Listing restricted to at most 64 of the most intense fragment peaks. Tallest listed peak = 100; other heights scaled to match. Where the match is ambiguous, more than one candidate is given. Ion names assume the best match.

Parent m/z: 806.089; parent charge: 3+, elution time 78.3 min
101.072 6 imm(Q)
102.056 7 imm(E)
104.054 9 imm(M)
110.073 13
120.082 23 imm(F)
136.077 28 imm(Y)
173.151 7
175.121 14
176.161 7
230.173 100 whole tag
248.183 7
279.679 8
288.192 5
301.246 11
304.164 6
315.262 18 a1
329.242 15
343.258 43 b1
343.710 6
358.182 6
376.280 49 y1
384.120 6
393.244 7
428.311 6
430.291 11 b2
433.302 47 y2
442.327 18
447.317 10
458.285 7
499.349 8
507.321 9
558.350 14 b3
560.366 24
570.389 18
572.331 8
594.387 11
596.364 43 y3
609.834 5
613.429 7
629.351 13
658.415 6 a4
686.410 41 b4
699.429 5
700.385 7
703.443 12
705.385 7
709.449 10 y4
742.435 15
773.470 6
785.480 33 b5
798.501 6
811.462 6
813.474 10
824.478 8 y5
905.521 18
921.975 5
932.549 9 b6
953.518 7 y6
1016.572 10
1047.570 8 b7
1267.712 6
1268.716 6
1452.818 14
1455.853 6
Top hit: (+229.16)-ISQQVFDGNNMEDIYGK(+229.16) 0.99
Calculated mass: 2415.2146 Da; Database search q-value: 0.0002; Residues the ladder does not order: G8-M11

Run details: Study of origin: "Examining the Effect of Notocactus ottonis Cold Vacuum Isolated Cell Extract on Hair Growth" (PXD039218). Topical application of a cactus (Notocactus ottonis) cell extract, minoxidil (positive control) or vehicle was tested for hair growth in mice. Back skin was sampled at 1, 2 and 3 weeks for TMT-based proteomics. Digest: trypsin. Instrument = Q Exactive; fragmentation = HCD.